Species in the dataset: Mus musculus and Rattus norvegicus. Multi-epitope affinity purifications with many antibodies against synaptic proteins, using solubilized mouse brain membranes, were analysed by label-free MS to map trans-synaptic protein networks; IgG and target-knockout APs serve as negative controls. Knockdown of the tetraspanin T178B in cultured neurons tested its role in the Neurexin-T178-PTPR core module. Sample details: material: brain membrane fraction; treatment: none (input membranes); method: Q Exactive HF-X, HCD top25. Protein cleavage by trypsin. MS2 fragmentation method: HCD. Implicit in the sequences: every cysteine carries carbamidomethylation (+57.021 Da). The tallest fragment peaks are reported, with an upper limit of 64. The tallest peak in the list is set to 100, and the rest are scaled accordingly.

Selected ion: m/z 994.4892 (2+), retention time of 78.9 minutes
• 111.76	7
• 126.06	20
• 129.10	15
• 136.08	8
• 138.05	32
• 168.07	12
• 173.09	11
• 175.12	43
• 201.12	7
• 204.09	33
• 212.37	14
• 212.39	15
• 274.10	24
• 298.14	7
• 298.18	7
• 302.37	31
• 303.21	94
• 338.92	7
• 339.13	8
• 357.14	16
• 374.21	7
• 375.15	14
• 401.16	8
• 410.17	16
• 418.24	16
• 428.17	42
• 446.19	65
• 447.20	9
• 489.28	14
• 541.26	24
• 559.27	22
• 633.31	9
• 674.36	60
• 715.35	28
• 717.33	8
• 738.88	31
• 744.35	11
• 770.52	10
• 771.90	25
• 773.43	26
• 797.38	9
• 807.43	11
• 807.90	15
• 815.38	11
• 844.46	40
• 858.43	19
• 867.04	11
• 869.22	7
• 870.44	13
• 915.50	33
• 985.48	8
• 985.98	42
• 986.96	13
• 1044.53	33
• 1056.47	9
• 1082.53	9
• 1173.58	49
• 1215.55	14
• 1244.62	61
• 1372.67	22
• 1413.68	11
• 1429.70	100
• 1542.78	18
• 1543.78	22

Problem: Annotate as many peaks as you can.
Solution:
- 175.12: y1
- 303.21: y2
- 418.24: y3
- 489.28: y4
- 674.36: y6
- 773.43: y7
- 844.46: y8
- 915.50: y9
- 1044.53: y10
- 1173.58: y11
- 1244.62: y12
- 1372.67: y13
- 1429.70: y14
- 715.35: y14^2
- 1542.78: y15
- 771.90: y15^2
- 274.10: b3
- 375.15: b4
- 446.19: b5
- 559.27: b6
- 744.35: b8
- 815.38: b9
- 1215.55: b13
- 357.14: b4-H2O
- 428.17: b5-H2O
- 541.26: b6-H2O
- 797.38: b9-H2O
- 985.48: prec-H2O^2
- 985.98: prec-NH3^2
- 173.09: internal TA
- 401.16: internal AEEA
- 447.20: b5+i
- 1543.78: y15+i

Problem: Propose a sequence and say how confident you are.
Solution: SGETALGQAEEAAVGQADKR, confident

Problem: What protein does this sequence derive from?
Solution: A-kinase anchor protein 5 (Akap5, D3YVF0, Mus musculus), residues 299 to 318.